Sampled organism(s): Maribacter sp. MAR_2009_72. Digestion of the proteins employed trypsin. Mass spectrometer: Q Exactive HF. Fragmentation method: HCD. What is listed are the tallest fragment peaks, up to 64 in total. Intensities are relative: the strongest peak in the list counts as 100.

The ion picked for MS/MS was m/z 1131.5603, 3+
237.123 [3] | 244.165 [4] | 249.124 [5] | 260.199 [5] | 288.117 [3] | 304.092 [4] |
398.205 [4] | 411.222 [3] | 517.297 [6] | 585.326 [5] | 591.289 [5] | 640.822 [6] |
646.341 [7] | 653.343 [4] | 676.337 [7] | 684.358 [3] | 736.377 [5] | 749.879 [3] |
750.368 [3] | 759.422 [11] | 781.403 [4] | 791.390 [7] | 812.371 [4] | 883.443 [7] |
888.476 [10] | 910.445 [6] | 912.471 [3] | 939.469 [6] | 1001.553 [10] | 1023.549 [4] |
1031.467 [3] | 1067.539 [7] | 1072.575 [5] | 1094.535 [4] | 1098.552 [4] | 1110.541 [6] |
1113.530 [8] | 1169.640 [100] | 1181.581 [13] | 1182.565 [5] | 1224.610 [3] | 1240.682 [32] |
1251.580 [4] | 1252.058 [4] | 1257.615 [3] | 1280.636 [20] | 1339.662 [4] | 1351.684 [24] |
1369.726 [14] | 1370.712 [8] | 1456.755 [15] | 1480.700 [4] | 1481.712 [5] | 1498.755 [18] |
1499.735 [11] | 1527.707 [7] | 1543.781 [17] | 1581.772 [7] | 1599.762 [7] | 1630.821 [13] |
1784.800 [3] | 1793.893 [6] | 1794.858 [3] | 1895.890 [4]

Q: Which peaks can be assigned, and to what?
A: 260.199 (y2) | 517.297 (y4) | 646.341 (y5) | 759.422 (y6) | 888.476 (y7) | 1001.553 (y8) | 1072.575 (y9) | 1169.640 (y10) | 585.326 (y10^2) | 1240.682 (y11) | 1369.726 (y12) | 1456.755 (y13) | 1543.781 (y14) | 1630.821 (y15) | 1793.893 (y16) | 939.469 (b9) | 1067.539 (b11) | 1181.581 (b12) | 591.289 (b12^2) | 1280.636 (b13) | 640.822 (b13^2) | 1351.684 (b14) | 676.337 (b14^2) | 1498.755 (b15) | 749.879 (b15^2) | 1599.762 (b16) | 1481.712 (b15-NH3) | 1581.772 (b16-H2O) | 791.390 (b16-H2O^2) | 249.124 (int. FT) | 288.117 (int. SEA) | 411.222 (int. PALE)

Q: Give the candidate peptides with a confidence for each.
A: {"GIAQVFADHGANVAFTYSSSEAPALELEQELK": "confident"}

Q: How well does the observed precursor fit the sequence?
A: Theory gives m/z 1131.5597; the error is then +0.5 ppm.

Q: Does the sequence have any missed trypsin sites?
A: There are none.